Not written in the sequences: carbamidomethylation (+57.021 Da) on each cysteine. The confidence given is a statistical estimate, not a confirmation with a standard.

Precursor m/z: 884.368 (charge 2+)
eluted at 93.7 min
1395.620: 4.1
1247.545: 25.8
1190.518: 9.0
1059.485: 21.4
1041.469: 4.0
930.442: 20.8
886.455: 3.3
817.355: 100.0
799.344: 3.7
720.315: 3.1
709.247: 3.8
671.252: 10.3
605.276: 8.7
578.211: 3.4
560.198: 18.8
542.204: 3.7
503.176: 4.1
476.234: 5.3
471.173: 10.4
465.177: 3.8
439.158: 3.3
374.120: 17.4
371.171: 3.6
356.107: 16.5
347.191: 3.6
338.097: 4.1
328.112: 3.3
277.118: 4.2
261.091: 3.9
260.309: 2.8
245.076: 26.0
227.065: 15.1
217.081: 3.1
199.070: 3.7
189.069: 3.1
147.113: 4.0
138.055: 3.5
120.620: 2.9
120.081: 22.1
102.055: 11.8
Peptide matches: {"EDEFGMEIPDEEAEK": 0.99}
Modified residues: none; Intensity explained: 90%; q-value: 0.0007; Neutral mass: 1766.721 Da; Stretches of unproven order: E1-D2, P9-D10, A13-E14
Fragment matches: 147.113: y1, 347.191: y3, 476.234: y4, 605.276: y5, 817.355: y7, 930.442: y8, 1059.485: y9, 1190.518: y10, 1247.545: y11, 245.076: b2, 374.120: b3, 578.211: b5, 709.247: b6, 799.344: y7-18, 1041.469: y9-18, 227.065: b2-18, 356.107: b3-18, 503.176: b4-18, 560.198: b5-18, 102.055: a1, 217.081: a2, 189.069: internal-GM, 261.091: internal-ME, 277.118: internal-EF, 465.177: internal-EFGM, 471.173: internal-PDEE, 671.252: internal-PDEEAE, 120.081: imm F

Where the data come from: The enzyme used for digestion was trypsin. These are HCD spectra acquired on Q Exactive HF.